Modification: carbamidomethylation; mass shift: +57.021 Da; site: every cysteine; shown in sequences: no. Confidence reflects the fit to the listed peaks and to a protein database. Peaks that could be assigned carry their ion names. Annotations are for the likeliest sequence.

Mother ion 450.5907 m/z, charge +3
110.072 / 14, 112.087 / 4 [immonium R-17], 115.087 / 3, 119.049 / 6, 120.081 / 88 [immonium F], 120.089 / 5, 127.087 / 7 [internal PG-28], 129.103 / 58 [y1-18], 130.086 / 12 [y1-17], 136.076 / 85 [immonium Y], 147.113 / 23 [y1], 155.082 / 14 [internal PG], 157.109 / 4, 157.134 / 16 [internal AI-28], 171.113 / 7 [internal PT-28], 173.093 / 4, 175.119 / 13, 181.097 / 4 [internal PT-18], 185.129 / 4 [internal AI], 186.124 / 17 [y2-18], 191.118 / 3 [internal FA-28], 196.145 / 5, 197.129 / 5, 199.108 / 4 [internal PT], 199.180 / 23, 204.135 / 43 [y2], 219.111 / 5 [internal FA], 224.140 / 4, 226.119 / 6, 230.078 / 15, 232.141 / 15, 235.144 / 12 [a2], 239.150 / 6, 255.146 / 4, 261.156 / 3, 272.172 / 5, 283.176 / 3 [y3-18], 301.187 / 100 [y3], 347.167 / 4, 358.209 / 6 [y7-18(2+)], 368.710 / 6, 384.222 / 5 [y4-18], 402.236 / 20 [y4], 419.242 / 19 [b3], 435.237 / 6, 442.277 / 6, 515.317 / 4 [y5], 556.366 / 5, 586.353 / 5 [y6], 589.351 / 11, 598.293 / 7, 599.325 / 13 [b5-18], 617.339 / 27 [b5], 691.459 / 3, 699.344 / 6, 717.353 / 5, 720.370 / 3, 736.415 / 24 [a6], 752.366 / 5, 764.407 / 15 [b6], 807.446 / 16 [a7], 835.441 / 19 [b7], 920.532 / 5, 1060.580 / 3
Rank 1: YVRPTFAITPGK (99%)
Modifications: none | Precursor mass error: -0.0 ppm | Share of listed intensity explained: 76% | Protein: NADH dehydrogenase [ubiquinone] 1 alpha subcomplex subunit 13 (nuo14, Q7S1I2) | Taxon: Neurospora crassa | Neutral mass: 1348.750 Da

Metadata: Origin (species): Neurospora crassa. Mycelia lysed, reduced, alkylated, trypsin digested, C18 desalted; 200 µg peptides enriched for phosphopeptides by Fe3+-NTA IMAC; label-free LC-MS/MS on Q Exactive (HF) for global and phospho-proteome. The sample: strain: FGSC 2489; genotype: wild type; medium: Vogel's salts, pre-grown on 2% sucrose; treatment: D-galacturonic acid + L-rhamnose; dose: 1 mM each; time: 2 minute. Proteins were proteolysed with trypsin.